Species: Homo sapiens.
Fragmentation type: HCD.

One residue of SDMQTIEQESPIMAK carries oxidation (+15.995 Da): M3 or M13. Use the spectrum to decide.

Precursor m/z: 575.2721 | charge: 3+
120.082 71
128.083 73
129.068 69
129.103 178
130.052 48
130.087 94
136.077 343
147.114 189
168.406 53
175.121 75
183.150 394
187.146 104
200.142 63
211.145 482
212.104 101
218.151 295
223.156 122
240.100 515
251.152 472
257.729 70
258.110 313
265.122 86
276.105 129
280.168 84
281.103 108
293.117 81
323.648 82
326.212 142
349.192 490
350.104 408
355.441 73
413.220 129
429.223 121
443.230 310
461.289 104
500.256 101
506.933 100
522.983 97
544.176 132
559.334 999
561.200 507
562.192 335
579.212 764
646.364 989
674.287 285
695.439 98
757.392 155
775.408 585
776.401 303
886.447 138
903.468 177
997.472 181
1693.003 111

On the basis of y5 at 559.334, b5 at 579.212 and y6 at 646.364, the site that fits is M3, not M13. The location is M3: SDM[Oxidation]QTIEQESPIMAK.

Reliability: 0.99
Peak identities: y1 147.114, y2 218.151, y3 349.192, y5 559.334, y5^2 280.168, y6 646.364, y7 775.408, y8 903.468, b3 350.104, b5 579.212, y1-H2O 129.103, y1-NH3 130.087, y2-H2O 200.142, y7-H2O 757.392, y8-NH3 886.447, y8-H2O^2 443.230, b5-H2O 561.200, b6-H2O 674.287, PI-CO internal 183.150, PI internal 211.145, EQ-H2O internal 240.100, EQ internal 258.110, M[Oxidation]Q internal 276.105, SPIM internal 429.223